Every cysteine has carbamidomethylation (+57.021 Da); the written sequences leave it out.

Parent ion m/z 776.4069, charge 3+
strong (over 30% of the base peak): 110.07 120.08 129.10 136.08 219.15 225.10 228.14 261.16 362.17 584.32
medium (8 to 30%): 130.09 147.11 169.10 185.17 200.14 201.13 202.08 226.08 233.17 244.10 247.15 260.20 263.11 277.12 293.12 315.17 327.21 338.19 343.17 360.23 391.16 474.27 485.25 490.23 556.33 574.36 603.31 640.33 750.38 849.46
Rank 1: no confident match

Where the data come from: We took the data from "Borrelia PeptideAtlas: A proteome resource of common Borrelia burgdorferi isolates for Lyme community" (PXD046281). This one is from Borreliella burgdorferi. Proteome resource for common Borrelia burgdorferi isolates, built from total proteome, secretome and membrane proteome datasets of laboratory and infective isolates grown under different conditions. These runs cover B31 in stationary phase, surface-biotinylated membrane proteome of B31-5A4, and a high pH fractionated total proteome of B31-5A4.